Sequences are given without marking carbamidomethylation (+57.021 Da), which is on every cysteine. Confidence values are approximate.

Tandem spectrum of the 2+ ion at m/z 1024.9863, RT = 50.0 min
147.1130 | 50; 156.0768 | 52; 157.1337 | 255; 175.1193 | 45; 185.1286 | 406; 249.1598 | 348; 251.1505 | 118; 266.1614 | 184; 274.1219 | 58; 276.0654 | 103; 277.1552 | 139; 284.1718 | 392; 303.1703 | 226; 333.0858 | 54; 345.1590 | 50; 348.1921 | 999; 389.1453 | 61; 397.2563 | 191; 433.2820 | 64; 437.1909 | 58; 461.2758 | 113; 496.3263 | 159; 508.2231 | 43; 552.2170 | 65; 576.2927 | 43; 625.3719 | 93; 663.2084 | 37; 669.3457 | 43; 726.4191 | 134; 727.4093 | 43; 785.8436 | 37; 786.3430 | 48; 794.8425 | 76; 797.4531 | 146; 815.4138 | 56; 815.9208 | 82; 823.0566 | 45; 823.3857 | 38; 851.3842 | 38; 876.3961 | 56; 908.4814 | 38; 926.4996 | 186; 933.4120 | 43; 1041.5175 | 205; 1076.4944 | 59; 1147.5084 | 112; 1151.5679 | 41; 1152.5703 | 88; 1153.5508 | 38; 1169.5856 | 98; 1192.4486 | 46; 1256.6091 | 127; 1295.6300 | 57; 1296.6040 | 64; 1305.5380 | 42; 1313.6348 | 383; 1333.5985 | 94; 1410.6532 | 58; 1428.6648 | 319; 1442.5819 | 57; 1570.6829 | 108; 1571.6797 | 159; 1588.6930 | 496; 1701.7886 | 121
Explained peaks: 147.1130 y1 +K | 284.1718 y2 +H | 397.2563 y3 +I | 496.3263 y4 +V | 625.3719 y5 +E | 726.4191 y6 +T | 797.4531 y7 +A | 926.4996 y8 +E | 1041.5175 y9 +D | 1169.5856 y10 +Q | 1256.6091 y11 +S | 1313.6348 y12 +G | 1428.6648 y13 +D | 1588.6930 y14 +C | 794.8425 y14²⁺ | 1701.7886 y15 +I | 851.3842 y15²⁺ | 185.1286 b2 +AI | 348.1921 b3 +Y | 461.2758 b4 +I | 266.1614 y2-H2O | 908.4814 y8-H2O | 1151.5679 y10-H2O | 1152.5703 y10-NH3 | 576.2927 y10-H2O²⁺ | 1295.6300 y12-H2O | 1296.6040 y12-NH3 | 1410.6532 y13-H2O | 1570.6829 y14-H2O | 1571.6797 y14-NH3 | 785.8436 y14-H2O²⁺ | 786.3430 y14-NH3²⁺ | 1305.5380 b12-H2O | 157.1337 a2 | 433.2820 a4 | 249.1598 internal-IY-CO | 251.1505 internal-IH | 274.1219 internal-IC | 276.0654 internal-CD | 277.1552 internal-IY | 333.0858 internal-CDG | 552.2170 internal-YICD
Best match: AIYICDGSQDEATEVIHK, 0.99
Mods: only the fixed ones
Formula: C87H137N23O32S
Calculated monoisotopic mass: 2047.9521 Da
Intensity explained: 83%
Bond coverage: 16 of 17
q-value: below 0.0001
Protein: phosphoenolpyruvate carboxykinase (GTP) (DPMN_174514, A0A9D4E6I1)
Measured neutral mass: 2047.958 Da
Order taken from the database: A1-I2

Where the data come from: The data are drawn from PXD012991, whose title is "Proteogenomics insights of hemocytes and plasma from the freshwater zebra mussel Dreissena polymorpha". The sample derives from Dreissena polymorpha. The digestion used trypsin. Instrument = Q Exactive.